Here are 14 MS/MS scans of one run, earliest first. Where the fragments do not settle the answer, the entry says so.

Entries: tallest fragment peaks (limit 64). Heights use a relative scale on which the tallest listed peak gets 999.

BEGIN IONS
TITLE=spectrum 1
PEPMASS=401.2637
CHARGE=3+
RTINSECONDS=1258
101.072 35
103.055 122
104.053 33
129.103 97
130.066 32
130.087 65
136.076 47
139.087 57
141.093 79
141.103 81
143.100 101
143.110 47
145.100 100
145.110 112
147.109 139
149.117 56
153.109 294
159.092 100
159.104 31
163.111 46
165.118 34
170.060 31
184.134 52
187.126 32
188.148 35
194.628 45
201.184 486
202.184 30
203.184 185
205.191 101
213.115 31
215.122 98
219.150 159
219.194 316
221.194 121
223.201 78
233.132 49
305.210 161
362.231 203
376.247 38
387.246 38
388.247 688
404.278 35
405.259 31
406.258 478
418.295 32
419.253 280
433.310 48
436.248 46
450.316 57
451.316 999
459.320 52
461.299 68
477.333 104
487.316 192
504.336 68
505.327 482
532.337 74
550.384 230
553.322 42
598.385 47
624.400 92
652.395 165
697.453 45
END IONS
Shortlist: unidentified

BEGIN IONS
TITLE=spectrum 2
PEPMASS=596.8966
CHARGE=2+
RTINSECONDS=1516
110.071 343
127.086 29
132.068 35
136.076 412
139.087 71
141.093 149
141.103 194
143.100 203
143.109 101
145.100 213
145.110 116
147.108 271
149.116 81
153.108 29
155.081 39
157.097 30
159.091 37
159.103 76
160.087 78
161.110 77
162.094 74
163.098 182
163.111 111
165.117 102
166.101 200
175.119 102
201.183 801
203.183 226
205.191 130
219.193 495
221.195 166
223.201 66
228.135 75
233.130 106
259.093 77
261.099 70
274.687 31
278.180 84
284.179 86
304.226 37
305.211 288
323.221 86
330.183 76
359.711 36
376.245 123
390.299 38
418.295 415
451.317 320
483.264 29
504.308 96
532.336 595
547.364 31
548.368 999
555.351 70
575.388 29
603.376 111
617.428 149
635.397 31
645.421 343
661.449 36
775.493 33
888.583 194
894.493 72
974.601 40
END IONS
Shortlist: not identified

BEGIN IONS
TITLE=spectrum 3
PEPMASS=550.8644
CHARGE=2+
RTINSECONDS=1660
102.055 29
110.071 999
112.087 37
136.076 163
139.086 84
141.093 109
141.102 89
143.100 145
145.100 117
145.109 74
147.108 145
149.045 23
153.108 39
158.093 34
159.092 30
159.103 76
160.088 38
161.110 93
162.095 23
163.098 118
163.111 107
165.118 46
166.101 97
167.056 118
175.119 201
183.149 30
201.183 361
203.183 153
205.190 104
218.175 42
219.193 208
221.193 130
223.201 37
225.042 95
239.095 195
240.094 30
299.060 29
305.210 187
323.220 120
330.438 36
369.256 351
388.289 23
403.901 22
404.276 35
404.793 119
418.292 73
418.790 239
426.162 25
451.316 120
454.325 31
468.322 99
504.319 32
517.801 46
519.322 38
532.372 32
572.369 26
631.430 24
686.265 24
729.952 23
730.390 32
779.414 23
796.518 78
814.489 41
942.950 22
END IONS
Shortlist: no confident match

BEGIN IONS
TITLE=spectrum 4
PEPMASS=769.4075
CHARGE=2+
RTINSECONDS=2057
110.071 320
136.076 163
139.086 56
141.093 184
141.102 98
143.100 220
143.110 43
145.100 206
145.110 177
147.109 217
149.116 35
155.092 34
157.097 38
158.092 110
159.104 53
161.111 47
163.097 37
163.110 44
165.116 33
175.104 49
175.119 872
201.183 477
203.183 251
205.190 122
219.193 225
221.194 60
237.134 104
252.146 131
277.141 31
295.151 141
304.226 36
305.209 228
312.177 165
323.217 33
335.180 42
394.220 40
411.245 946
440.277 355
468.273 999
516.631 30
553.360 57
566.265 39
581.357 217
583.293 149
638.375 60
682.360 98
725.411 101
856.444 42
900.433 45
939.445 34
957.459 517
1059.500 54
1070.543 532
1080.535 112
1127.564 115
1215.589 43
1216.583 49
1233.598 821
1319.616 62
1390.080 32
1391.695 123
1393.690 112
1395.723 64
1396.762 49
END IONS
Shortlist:
* (itraq8)-YIGSMVGDVHR (confidence 99%)
Order taken from the database: G7-D8
Explained peaks: imm H (110.071) | imm Y (136.076) | int. VG (157.097) | y1-NH3 (158.092) | y1 (175.119) | int. VH (237.134) | y2-NH3 (295.151) | whole tag (305.209) | y2 (312.177) | y3-NH3 (394.220) | y3 (411.245) | a1 (440.277) | b1 (468.273) | a2 (553.360) | y5-NH3 (566.265) | b2 (581.357) | y5 (583.293) | b3 (638.375) | y6 (682.360) | b4 (725.411) | b5 (856.444) | y8 (900.433) | y9-H2O (939.445) | y9 (957.459) | y10 (1070.543) | b8 (1127.564)

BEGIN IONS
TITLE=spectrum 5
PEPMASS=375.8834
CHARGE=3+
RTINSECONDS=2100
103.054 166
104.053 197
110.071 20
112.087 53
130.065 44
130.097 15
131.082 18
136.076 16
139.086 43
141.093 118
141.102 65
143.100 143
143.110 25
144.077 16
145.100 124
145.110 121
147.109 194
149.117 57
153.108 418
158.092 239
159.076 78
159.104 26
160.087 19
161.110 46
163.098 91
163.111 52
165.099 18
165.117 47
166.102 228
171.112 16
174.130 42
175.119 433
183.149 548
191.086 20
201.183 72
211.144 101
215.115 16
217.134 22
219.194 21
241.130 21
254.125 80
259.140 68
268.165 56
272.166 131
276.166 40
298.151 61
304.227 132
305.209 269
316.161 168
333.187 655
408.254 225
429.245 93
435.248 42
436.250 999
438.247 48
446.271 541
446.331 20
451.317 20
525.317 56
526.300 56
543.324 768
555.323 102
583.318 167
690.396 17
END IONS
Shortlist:
* (itraq8)-MFPIGTR (confidence 98%)
Order taken from the database: none
Explained peaks: imm M (104.053) | imm R-NH3 (112.087) | int. GT-CO (131.082) | y1-NH3 (158.092) | int. GT (159.076) | int. IG (171.112) | y1 (175.119) | int. PI-CO (183.149) | int. PI (211.144) | y2-NH3 (259.140) | int. PIG (268.165) | y5 2+ (272.166) | y2 (276.166) | y3-NH3 (316.161) | y3 (333.187) | a1 (408.254) | y4-NH3 (429.245) | b1 (436.250) | y4 (446.271) | y5-H2O (525.317) | y5-NH3 (526.300) | y5 (543.324) | a2 (555.323) | b2 (583.318) | y6 (690.396)

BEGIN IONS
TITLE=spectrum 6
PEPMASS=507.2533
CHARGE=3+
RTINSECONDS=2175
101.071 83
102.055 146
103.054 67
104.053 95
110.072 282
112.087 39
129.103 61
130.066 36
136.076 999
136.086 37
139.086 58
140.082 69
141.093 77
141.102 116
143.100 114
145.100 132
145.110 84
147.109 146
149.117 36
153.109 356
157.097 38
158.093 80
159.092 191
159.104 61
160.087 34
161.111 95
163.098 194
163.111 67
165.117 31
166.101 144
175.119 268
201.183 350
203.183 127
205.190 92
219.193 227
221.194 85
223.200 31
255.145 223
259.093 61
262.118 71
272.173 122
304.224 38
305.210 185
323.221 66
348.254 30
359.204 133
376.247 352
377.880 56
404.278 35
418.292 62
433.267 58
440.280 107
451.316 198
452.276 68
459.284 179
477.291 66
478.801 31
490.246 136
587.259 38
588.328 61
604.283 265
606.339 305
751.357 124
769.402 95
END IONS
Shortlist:
* (itraq8)-ATEYFNMSPR (confidence 99%)
Order taken from the database: none
Explained peaks: imm E (102.055) | imm M (104.053) | imm R-NH3 (112.087) | imm Y (136.076) | y1-NH3 (158.093) | y1 (175.119) | y2-NH3 (255.145) | int. FN (262.118) | y2 (272.173) | whole tag (305.210) | a1 (348.254) | y3 (359.204) | b1 (376.247) | b2-H2O (459.284) | b2 (477.291) | y4 (490.246) | y5-NH3 (587.259) | b3-H2O (588.328) | y5 (604.283) | b3 (606.339) | y6 (751.357) | b4 (769.402)

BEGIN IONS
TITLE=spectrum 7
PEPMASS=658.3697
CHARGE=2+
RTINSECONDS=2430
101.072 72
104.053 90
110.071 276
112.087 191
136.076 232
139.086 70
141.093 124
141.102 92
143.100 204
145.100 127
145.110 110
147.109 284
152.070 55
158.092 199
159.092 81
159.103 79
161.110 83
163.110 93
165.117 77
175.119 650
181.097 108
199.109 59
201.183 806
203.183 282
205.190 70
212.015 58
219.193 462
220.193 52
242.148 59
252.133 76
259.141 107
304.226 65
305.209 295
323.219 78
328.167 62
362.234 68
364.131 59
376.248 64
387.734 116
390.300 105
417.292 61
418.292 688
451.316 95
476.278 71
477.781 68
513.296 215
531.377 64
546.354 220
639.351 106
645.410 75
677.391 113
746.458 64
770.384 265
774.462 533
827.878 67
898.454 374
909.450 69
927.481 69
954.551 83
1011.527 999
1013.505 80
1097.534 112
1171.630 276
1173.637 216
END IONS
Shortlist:
* (itraq8)-LQMYSLTR (confidence 85%)
Order taken from the database: L6-T7
Explained peaks: imm Q (101.072) | imm M (104.053) | imm R-NH3 (112.087) | imm Y (136.076) | y1-NH3 (158.092) | y1 (175.119) | y2-NH3 (259.141) | whole tag (305.209) | a1 (390.300) | b1 (418.292) | y4 (476.278) | b2 (546.354) | y5 (639.351) | b3 (677.391) | y6 (770.384) | y7 (898.454) | b5 (927.481)

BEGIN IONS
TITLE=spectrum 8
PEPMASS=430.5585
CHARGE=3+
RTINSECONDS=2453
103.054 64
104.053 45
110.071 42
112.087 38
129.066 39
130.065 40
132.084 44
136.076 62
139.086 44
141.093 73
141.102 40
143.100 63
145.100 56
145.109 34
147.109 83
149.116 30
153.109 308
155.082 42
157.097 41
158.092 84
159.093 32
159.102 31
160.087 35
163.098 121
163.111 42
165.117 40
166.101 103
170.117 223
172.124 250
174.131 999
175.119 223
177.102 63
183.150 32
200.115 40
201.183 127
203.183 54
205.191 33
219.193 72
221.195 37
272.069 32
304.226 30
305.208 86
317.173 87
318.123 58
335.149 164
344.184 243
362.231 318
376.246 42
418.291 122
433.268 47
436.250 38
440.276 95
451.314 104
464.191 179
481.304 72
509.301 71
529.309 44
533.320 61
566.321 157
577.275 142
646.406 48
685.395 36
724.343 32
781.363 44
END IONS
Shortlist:
* (itraq8)-GFGFIEC(cam)R (confidence 99%)
Order taken from the database: none
Explained peaks: imm R-NH3 (112.087) | y1-NH3 (158.092) | y1 (175.119) | y2-NH3 (318.123) | y2 (335.149) | b1 (362.231) | y3 (464.191) | a2 (481.304) | b2 (509.301) | b3 (566.321) | y4 (577.275) | y5 (724.343) | y6 (781.363)

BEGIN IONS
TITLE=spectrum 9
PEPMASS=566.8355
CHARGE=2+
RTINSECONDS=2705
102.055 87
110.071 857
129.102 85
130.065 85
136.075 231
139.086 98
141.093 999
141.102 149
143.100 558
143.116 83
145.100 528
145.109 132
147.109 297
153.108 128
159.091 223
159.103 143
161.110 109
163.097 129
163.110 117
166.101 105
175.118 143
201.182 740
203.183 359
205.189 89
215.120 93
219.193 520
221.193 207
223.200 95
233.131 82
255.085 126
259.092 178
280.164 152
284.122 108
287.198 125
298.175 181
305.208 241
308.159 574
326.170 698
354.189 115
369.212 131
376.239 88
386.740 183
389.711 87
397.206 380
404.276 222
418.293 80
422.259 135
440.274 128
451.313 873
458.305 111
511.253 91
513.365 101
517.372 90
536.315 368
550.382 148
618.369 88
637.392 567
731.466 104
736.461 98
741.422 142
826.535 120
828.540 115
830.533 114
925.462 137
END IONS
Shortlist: no confident match

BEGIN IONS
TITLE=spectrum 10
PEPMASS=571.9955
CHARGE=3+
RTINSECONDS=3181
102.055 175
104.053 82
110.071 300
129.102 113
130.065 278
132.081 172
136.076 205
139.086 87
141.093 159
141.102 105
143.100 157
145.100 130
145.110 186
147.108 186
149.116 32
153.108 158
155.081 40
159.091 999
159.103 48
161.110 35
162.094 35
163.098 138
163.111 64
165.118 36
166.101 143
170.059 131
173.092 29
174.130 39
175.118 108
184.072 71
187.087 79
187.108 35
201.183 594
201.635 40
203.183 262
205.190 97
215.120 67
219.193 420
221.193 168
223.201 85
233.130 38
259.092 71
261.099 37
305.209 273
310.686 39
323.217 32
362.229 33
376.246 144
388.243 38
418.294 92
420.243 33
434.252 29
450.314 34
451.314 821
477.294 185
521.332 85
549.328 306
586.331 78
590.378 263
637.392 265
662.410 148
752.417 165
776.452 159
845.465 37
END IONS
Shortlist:
* (itraq8)-TALWEATWK(itraq8) (confidence 60%)
Explained peaks: imm E (102.055) | imm W (159.091) | whole tag (305.209) | y2-NH3 2+ (310.686) | y1 (451.314) | b2 (477.294) | b3 (590.378) | y2 (637.392) | b4 (776.452)

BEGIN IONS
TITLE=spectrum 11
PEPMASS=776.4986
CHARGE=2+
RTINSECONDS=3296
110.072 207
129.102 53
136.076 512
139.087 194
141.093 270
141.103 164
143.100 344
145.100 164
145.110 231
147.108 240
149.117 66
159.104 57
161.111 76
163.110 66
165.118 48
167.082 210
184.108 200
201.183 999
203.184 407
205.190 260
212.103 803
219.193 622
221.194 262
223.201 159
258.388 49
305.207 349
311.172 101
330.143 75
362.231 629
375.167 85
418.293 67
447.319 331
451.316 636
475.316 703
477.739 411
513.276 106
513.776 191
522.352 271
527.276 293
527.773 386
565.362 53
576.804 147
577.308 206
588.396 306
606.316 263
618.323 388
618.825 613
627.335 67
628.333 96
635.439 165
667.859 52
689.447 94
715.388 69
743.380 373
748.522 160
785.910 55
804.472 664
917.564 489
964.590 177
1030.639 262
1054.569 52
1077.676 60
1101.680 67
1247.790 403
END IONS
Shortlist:
* (itraq8)-GLITDLIAK(itraq8) (confidence 99%)
Order taken from the database: none
Explained peaks: b1 (362.231) | a2 (447.319) | y1 (451.316) | b2 (475.316) | y2 (522.352) | b3 (588.396) | y3 (635.439) | b4 (689.447) | y4 (748.522) | b5 (804.472) | b6 (917.564) | y6 (964.590) | b7 (1030.639) | y7 (1077.676) | b8 (1101.680)

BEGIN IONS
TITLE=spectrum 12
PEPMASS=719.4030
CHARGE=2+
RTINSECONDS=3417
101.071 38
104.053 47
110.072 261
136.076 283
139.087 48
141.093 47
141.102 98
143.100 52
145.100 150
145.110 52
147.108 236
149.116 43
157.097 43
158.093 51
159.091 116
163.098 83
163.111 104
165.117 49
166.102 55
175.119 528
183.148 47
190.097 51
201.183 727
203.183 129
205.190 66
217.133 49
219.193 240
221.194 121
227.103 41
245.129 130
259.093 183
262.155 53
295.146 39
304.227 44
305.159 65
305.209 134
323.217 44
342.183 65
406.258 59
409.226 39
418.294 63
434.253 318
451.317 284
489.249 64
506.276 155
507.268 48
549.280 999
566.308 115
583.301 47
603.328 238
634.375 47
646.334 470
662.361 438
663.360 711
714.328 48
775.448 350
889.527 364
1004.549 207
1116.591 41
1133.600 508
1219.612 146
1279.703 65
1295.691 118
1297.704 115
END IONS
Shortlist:
* (itraq8)-EDILPPFFR (confidence 85%)
Order taken from the database: P6-F8
Explained peaks: y1-NH3 (158.093) | y1 (175.119) | int. PF-CO (217.133) | int. PF (245.129) | y2-NH3 (305.159) | int. PPF (342.183) | a1 (406.258) | b1 (434.253) | int. PPFF (489.249) | b2 (549.280) | y4 (566.308) | a3 (634.375) | y5-NH3 (646.334) | b3 (662.361) | y5 (663.360) | b4 (775.448) | y7 (889.527) | y8 (1004.549)

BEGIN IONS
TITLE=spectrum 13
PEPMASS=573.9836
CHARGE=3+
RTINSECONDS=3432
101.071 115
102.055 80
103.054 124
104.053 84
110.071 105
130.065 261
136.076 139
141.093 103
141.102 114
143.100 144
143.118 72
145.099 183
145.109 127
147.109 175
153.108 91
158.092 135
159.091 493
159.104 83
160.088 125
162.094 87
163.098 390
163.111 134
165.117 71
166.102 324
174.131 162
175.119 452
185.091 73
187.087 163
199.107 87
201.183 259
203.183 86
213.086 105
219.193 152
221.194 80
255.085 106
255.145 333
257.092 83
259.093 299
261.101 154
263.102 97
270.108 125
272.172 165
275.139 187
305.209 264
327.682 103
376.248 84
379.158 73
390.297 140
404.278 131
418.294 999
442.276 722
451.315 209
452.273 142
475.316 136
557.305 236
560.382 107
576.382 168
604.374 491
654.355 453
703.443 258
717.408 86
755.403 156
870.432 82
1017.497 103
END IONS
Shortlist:
* (itraq8)-LWVFDTPDGLPR (confidence 99%)
Order taken from the database: G9-L10
Explained peaks: y1-NH3 (158.092) | imm W (159.091) | y1 (175.119) | int. PD-CO (185.091) | int. TP (199.107) | int. PD (213.086) | y2-NH3 (255.145) | int. FD (263.102) | int. PDG (270.108) | y2 (272.172) | y6 2+ (327.682) | a1 (390.297) | b1 (418.294) | y4 (442.276) | y5 (557.305) | a2 (576.382) | b2 (604.374) | y6 (654.355) | b3 (703.443) | y7 (755.403) | y8 (870.432) | y9 (1017.497)

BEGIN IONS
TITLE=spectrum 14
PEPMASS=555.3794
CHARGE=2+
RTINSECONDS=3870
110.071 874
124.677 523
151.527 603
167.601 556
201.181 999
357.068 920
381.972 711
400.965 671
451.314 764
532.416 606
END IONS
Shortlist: no reliable match

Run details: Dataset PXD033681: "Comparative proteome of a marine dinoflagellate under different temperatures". Species: Prorocentrum donghaiense. The sample: material: cells; medium: K medium in filtered seawater (30 psu); itraq mix: 19, 22, 25 and 28 °C, two biological replicates each. The peptides come from proteins digested with trypsin. Recorded with HCD fragmentation (instrument: Q Exactive).